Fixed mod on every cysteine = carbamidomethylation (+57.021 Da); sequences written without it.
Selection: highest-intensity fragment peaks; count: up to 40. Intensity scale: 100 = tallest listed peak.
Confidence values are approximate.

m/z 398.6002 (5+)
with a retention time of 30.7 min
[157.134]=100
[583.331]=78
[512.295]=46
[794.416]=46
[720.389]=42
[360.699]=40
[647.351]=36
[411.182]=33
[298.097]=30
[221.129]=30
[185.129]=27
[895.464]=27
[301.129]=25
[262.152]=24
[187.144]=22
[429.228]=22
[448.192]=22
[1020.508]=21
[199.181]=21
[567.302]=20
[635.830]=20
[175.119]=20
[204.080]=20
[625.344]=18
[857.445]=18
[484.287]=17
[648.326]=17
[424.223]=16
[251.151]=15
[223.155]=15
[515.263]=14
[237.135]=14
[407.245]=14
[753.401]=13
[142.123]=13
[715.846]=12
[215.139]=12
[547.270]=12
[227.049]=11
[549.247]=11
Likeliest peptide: TCAILCHIYHHALHSR
Confidence: 99%
PTMs: only the fixed ones; Theoretical neutral mass: 1987.9621 Da; Error: +1.2 ppm; Matched intensity: 42%; Backbone bonds with an ion: 11 of 15; Measured neutral mass: 1987.965 Da; Residues whose order the peaks leave open: T1-I4, L13-H14
Marked peaks:
[157.134]=100 = unknown
[583.331]=78 = y5
[512.295]=46 = y4
[794.416]=46 = unknown
[720.389]=42 = y6
[360.699]=40 = y6²⁺
[647.351]=36 = unknown
[411.182]=33 = LCH internal
[298.097]=30 = unknown
[221.129]=30 = unknown
[185.129]=27 = unknown
[895.464]=27 = unknown
[301.129]=25 = unknown
[262.152]=24 = y2
[187.144]=22 = unknown
[429.228]=22 = y7²⁺
[448.192]=22 = unknown
[1020.508]=21 = y8
[199.181]=21 = unknown
[567.302]=20 = y9²⁺
[635.830]=20 = y10²⁺
[175.119]=20 = y1
[204.080]=20 = unknown
[625.344]=18 = unknown
[857.445]=18 = y7
[484.287]=17 = unknown
[648.326]=17 = unknown
[424.223]=16 = y10³⁺
[251.151]=15 = unknown
[223.155]=15 = unknown
[515.263]=14 = y12³⁺
[237.135]=14 = unknown
[407.245]=14 = unknown
[753.401]=13 = unknown
[142.123]=13 = unknown
[715.846]=12 = y11²⁺
[215.139]=12 = unknown
[547.270]=12 = unknown
[227.049]=11 = unknown
[549.247]=11 = unknown

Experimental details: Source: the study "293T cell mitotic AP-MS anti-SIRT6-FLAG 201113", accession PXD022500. Taxonomy: Homo sapiens. Paclitaxel-arrested 293T cells lysed, anti-FLAG immunoprecipitation, SDS-PAGE, in-gel tryptic digestion; nano-LC C18 120 min gradient, Q Exactive HF-X DDA, ion trap CID MS/MS; Sequest HT/Proteome Discoverer and SAINT scoring. The sample: strain: HEK293T; material: cells; treatment: paclitaxel (mitotic arrest); time: mitosis; medium: DMEM with 10% fetal bovine serum; extract: anti-FLAG immunoprecipitation, in-gel digest. Digestion protease: trypsin. Spectra were acquired by HCD fragmentation.